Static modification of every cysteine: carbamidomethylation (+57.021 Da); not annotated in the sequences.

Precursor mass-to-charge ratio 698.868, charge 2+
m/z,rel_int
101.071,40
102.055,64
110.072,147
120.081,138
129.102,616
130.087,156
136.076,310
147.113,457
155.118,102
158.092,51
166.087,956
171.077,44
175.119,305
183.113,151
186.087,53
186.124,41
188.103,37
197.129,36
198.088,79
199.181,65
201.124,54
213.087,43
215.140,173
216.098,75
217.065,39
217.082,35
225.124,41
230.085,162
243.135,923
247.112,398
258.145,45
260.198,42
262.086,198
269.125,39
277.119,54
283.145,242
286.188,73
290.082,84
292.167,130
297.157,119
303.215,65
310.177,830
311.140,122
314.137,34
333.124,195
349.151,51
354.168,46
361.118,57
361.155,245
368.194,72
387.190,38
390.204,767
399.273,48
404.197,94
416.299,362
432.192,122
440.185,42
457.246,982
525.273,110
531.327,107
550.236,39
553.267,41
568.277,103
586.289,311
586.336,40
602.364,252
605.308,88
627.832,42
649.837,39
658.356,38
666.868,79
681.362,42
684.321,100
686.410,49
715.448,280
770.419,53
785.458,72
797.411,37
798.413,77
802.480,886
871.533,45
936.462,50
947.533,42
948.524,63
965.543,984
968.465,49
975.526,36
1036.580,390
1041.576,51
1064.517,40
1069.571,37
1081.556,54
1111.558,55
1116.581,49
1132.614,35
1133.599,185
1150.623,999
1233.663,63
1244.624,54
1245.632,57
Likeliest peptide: VM(ox)NAYSLADIKR [secure]
Modified residues: oxidation on M2 | Molecular formula: C60H101N17O19S | Calculated monoisotopic mass: 1395.7180 Da | Bonds covered: 10 of 11 | Neutral mass: 1395.721 Da
Fragment annotation:
- 1150.623: y10
- 965.543: y8
- 802.480: y7
- 247.112: b2
- 1036.580: y9
- 416.299: y3
- 136.076: imm(Y)
- 175.119: y1
- 715.448: y6
- 602.364: y5
- 361.155: b3
- 333.124: internal-M(ox)NA
- 1133.599: y10-NH3
- 183.113: b2-CH4SO
- 432.192: b4
- 297.157: b3-CH4SO
- 531.327: y4
- 404.197: a4
- 666.868: p-CH4SO++
- 286.188: y2-NH3
- 368.194: b4-CH4SO
- 785.458: y7-NH3
- 303.215: y2
- 948.524: y8-NH3
- 1233.663: y11-CH4SO
- 349.151: internal-NAY
- 158.092: y1-NH3
- 399.273: y3-NH3
- 947.533: y8-H2O
- 387.190: internal-SLAD
- 1132.614: y10-H2O

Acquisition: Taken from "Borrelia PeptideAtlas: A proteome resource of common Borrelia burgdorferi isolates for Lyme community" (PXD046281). Sample from Borreliella burgdorferi. Conditions of this sample: run type: fraction series; strain: B31-5A4; extract: total proteome, high pH reversed-phase fractionation; fraction: fraction 12.